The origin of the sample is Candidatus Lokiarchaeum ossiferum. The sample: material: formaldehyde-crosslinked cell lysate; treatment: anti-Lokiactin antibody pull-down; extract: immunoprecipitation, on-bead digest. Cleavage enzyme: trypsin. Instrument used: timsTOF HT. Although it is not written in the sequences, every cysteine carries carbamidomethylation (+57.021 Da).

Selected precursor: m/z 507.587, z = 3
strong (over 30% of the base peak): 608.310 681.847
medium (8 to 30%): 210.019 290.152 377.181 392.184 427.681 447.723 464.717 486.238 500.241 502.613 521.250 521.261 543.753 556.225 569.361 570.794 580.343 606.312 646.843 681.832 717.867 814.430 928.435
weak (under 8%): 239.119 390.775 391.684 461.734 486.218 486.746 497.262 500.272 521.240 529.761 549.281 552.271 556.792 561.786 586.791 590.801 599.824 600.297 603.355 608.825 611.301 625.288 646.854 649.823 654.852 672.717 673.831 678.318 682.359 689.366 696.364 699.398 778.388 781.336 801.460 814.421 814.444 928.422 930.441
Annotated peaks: 500.272 -> y9++; 608.310 -> y11++ +SE; 681.847 -> y12++ +F; 543.753 -> b10++; 600.297 -> b11++ +L; 649.823 -> b12++ +V
Proposed peptide: SAFSEVRGDHLVGF
Confidence in the match: highly likely
Modified residues: none; Calculated mass: 1519.7419 Da; Intensity explained: 25%; Bond coverage: 6 of 13; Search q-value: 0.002; Protein: 3-ketoacyl-CoA thiolase (NEF87_001314, A0ABY6HRC0); Residues: 28-41; Protein's organism: Candidatus Lokiarchaeum; Specificity: one end was not made by the enzyme